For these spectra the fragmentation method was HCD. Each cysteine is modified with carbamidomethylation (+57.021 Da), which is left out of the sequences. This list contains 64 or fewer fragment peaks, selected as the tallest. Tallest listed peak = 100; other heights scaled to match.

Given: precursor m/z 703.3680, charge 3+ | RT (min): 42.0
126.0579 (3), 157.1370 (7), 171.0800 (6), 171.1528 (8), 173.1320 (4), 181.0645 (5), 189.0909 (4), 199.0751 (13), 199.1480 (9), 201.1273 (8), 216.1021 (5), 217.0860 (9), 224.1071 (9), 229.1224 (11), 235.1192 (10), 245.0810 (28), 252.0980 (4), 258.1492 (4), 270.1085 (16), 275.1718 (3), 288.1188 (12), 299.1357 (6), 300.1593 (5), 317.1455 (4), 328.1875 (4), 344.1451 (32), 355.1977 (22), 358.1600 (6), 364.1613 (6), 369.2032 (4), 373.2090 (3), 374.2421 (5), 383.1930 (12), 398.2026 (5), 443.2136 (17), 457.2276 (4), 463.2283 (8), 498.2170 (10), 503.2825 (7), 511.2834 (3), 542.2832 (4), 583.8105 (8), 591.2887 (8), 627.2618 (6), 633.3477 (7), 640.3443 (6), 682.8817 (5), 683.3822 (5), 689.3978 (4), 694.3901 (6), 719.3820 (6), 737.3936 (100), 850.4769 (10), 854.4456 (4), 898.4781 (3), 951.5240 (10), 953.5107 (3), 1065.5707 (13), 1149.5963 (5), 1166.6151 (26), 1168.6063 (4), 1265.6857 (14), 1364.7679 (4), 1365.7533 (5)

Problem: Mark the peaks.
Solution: b2-H2O 199.0751 | b2 217.0860 | internal PH 235.1192 | y2-NH3 258.1492 | b3-H2O 270.1085 | y2 275.1718 | b3 288.1188 | internal TNT-H2O 299.1357 | internal TNT 317.1455 | internal EVV 328.1875 | internal DEV 344.1451 | internal IDE 358.1600 | internal PHE 364.1613 | y6++ 369.2032 | y3 374.2421 | b4-H2O 383.1930 | internal DEVV 443.2136 | internal IDEV 457.2276 | internal PHEV 463.2283 | b5-H2O 498.2170 | y4 503.2825 | y10++ 583.8105 | internal PHEVQ 591.2887 | b6-H2O 627.2618 | y11++ 633.3477 | y5 640.3443 | y12++ 682.8817 | y12++ M+1 683.3822 | y6-H2O 719.3820 | y6 737.3936 | y7 850.4769 | y15++ 854.4456 | y8 951.5240 | y9 1065.5707 | y10-NH3 1149.5963 | y10 1166.6151 | y11 1265.6857 | y12 1364.7679

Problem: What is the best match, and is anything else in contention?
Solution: ESAIDEVVVTNTIPHEVQK 0.99

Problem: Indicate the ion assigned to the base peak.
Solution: For m/z 737.3936, the assignment is y6: the last 6 residues (PHEVQK), charge 1+.

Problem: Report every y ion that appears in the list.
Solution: y2, y3, y4, y5, y6, y7, y8, y9, y10, y11, y12 and y15.